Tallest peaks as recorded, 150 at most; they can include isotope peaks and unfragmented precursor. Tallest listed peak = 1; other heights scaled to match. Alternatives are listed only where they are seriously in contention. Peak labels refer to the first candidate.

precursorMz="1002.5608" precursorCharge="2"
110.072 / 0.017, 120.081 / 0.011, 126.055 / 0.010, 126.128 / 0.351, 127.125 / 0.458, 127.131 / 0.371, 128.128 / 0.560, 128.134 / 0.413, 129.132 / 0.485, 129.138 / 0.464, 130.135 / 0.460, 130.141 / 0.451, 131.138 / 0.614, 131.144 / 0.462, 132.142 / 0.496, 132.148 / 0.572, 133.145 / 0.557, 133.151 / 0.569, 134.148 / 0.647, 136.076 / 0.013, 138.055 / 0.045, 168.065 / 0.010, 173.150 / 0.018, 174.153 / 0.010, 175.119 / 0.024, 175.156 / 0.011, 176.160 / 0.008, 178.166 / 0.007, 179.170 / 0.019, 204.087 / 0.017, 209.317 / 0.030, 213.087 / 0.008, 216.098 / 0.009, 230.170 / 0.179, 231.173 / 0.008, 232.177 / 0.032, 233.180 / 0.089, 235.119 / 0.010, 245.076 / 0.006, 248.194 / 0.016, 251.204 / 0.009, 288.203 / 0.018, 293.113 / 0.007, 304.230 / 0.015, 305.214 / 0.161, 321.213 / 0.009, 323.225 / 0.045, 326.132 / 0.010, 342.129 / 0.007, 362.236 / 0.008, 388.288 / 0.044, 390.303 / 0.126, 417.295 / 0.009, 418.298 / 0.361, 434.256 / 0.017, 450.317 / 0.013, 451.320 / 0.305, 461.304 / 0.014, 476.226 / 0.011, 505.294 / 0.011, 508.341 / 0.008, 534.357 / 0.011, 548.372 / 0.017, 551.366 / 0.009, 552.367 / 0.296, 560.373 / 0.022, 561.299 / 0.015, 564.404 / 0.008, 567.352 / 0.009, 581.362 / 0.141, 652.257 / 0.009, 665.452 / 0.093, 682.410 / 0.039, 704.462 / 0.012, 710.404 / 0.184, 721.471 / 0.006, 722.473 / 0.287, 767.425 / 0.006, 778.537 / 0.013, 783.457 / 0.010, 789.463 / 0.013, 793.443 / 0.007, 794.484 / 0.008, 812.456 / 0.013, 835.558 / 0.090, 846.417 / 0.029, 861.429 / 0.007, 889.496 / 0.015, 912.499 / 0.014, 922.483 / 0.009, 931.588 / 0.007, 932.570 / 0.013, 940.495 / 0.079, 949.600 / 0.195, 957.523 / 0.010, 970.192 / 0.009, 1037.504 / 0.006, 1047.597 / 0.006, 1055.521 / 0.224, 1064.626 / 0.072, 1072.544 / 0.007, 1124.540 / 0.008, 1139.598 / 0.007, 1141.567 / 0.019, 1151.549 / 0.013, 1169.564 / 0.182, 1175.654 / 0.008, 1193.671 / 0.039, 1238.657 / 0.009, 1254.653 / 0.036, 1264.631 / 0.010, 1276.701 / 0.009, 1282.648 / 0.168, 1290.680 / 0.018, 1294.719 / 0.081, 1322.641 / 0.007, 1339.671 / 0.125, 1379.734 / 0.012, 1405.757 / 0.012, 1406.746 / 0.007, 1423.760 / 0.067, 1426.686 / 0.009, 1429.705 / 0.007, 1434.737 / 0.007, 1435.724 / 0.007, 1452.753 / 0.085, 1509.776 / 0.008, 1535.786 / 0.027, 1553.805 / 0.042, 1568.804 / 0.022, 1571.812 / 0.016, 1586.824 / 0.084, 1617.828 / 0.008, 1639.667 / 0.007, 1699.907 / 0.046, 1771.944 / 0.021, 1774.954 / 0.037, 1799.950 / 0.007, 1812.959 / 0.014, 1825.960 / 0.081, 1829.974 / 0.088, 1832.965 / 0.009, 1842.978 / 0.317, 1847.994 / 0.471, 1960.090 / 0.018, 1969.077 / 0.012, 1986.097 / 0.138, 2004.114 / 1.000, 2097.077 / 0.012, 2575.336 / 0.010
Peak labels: y1 +K[+304.2071] 451.320 | y2 +T 552.367 | y3 +L 665.452 | y4 +G 722.473 | y5 +L 835.558 | y6 +N 949.600 | y7 +D 1064.626 | y8 +E 1193.671 | y9 +T 1294.719 | y10 +E 1423.760 | y11 +Y 1586.824 | b1 +[+304.2071]-L 418.298 | b2 +Y 581.362 | b3 +E 710.404 | b5 +TE 940.495 | b6 +D 1055.521 | b7 +N 1169.564 | b8 +L 1282.648 | b9 +G 1339.671 | b10 +L 1452.753 | b11 +T 1553.805 | y2-H2O 534.357 | y4-H2O 704.462 | y6-H2O 931.588 | y6-NH3 932.570 | y7-NH3 1047.597 | y8-H2O 1175.654 | y9-H2O 1276.701 | y10-H2O 1405.757 | y11-H2O 1568.804 | b4-H2O 793.443 | b5-H2O 922.483 | b6-H2O 1037.504 | b7-H2O 1151.549 | b8-H2O 1264.631 | b9-NH3 1322.641 | b10-H2O 1434.737 | b10-NH3 1435.724 | b11-H2O 1535.786 | a1 390.303 | a3 682.410 | a5 912.499 | a7 1141.567 | a8 1254.653 | prec 2004.114 | int. ED 245.076 | int. YE 293.113 | Imm-Y 136.076 | whole tag 305.214 | reporter ion 126.128 | reporter ion 127.125 | reporter ion 127.131 | reporter ion 128.128 | reporter ion 128.134 | reporter ion 129.132 | reporter ion 129.138 | reporter ion 130.135 | reporter ion 130.141 | reporter ion 131.138 | reporter ion 131.144 | reporter ion 132.142 | reporter ion 132.148 | reporter ion 133.145 | reporter ion 133.151 | reporter ion 134.148
Candidate sequences:
- [+304.2071]-LYETEDNLGLTK[+304.2071] | high
PTMs: a TMTpro tag on the N-terminus and a TMTpro tag on K12 | Chemical formula: C77[13C]14H148N16[15N]4O29 | Calculated mass: 2003.1072 Da | Precursor mass error: -0.1 ppm | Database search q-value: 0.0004 | Protein match: Tetraspanin (LOC103048948, A0A9F2R3R9) | Taxon: Python bivittatus | Order taken from the database: none

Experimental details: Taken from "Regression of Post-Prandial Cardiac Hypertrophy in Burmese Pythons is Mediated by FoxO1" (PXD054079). In terms of species, the sample is from Python bivittatus. Experimental condition: material: heart ventricle tissue; mixed: pooled feeding timepoints (TMT multiplex). For digestion, trypsin was used. Measured on Q Exactive HF-X. These are deconvoluted peaks, so an ion of higher charge, the precursor included, can appear at its 1+ m/z.